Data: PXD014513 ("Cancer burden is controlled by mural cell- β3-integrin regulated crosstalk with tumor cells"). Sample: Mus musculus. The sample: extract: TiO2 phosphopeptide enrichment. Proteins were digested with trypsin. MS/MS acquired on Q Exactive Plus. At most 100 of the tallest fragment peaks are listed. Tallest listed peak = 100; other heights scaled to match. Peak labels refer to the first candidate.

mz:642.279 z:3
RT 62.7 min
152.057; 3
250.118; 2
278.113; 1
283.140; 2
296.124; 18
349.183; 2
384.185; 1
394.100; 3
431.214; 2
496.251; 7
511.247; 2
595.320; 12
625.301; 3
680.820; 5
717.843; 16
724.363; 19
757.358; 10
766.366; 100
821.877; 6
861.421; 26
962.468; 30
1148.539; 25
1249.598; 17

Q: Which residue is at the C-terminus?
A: R, arginine.

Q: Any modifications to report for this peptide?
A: Yes, specifically phosphorylation on S1.

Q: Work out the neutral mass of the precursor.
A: A neutral mass of 1923.815 Da follows from (m/z − 1.00728) × 3.

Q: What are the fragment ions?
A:
349.183	y3+
496.251	y4+
595.320	y5+
724.363	y6+
861.421	y7+
431.214	y7++
962.468	y8+
1148.539	y9+
1249.598	y10+
625.301	y10++
717.843	y12++
766.366	y13++
511.247	y13+++
394.100	b3+
680.820	y11-NH3++
757.358	y13-H2O++
821.877	y14-H2O++
296.124	b3-H3PO4+
283.140	int. PGQ
384.185	int. PGQT

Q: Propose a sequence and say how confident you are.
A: S(+79.97)PEPGQTWTHEVFSSR
Match confidence: 99%